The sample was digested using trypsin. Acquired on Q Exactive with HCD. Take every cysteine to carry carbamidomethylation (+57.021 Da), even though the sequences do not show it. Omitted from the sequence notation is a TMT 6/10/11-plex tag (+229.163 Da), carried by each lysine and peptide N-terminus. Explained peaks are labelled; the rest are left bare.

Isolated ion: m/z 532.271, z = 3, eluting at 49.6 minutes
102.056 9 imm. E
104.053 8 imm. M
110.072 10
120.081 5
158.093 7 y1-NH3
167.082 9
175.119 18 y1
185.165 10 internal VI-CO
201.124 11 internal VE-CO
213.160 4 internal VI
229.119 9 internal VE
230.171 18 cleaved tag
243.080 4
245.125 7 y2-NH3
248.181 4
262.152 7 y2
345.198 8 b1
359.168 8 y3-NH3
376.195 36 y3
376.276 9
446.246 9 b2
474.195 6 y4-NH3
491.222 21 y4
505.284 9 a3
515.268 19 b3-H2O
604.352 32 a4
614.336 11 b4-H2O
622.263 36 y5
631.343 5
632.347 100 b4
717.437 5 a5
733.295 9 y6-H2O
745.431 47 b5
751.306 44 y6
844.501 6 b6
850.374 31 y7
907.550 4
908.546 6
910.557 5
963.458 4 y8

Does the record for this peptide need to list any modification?
The answer is no.

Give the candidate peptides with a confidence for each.
- DTSVIVEMDNSR | 0.99

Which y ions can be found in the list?
y1, y2, y3, y4, y5, y6, y7 and y8.

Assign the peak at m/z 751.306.
m/z 751.306 is due to y6, that is, the last 6 residues (EMDNSR), charge 1+.

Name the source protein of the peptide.
Keratin 5 (LOC100692901, I3JRJ3), residues 319 to 330 (not unique: other genes encoding it, 2).

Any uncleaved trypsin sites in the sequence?
Count: 0.